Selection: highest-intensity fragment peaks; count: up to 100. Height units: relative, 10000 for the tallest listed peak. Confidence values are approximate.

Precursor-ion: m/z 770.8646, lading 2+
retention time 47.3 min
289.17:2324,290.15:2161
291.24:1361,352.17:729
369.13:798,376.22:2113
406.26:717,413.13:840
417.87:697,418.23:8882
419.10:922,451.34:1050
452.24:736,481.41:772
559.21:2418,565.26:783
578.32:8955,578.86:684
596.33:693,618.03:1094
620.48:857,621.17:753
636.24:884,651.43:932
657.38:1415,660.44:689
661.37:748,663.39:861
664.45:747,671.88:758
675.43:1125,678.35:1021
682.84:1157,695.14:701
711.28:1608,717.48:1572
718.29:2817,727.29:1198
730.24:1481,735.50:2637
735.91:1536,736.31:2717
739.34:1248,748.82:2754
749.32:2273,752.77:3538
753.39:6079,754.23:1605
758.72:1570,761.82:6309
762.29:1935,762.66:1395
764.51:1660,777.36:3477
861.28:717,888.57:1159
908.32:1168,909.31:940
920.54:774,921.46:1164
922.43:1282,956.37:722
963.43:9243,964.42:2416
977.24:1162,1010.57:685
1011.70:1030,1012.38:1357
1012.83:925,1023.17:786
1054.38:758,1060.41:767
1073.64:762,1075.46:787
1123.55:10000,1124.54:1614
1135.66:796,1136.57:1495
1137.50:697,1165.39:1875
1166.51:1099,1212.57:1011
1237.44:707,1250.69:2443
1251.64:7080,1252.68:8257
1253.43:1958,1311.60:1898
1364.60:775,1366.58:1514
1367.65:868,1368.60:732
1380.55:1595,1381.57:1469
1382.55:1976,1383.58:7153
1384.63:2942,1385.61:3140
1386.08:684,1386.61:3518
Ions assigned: 376.22 is b1, 418.23 is y4, 419.10 is y4 isotope, 578.32 is b3, 736.31 is a5, 761.82 is precursor-H2O++, 764.51 is b5, 777.36 is y7, 963.43 is y9, 964.42 is y9 isotope, 1060.41 is y10-H2O, 1123.55 is b8, 1124.54 is b8 isotope, 1165.39 is y11, 1166.51 is y11 isotope, 1237.44 is b10, 1366.58 is b11, 1367.65 is b11 isotope
Candidate: (+304.21)-ASDGEPFDGGER
Assignment confidence: 0.99
PTMs: a TMTpro tag on the N-terminus; Elemental formula: C58[13C]7H98N16[15N]2O25; Monoisotopic mass: 1539.7126 Da; Intensity explained: 33%; Cleavages seen: 6 of 11; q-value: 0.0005; Species: Streptomyces formicae; Neutral mass: 1539.715 Da

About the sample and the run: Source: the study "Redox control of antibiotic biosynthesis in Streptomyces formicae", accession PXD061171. The sample is from Streptomyces formicae. Sample conditions: material: whole-cell biomass; medium: SFM agar; time: 5 days growth. The peptides come from proteins digested with trypsin. Instrument used: Orbitrap Eclipse. Fragmentation used: CID. Fragment m/z values are accurate only to about 0.5.